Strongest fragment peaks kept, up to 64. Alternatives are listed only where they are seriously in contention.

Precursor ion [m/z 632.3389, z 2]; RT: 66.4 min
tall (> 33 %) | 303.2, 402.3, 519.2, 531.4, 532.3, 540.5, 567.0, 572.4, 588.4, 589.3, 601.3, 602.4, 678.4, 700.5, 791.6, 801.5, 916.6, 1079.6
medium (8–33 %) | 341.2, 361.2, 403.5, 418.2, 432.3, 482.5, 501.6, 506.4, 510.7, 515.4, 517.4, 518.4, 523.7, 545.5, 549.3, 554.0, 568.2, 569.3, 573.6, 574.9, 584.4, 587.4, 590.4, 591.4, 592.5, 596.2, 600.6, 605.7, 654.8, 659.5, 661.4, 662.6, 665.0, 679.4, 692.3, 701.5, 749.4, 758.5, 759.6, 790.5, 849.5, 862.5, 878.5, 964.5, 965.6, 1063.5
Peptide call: LAYDTQGIVQR (confidence 0.99)
Backbone bonds with an ion: 8 of 10; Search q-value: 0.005; Order taken from the database: L1-A2, Q10-R11
Peak assignments:
- y2, 303.2
- y3, 402.3
- y3 isotope, 403.5
- y4, 515.4
- y9++, 540.5
- y5, 572.4
- y5 isotope, 573.6
- b6, 692.3
- y6, 700.5
- y6 isotope, 701.5
- b7, 749.4
- y7, 801.5
- b8, 862.5
- y8, 916.6
- y9, 1079.6

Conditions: The study's record names Triticum aestivum and [Pennisetum] glaucum subsp. monodii. Digestion protease: trypsin. Which instrument and fragmentation? LTQ Orbitrap Elite and CID. Low-resolution MS/MS; allow 0.5 m/z on fragment masses.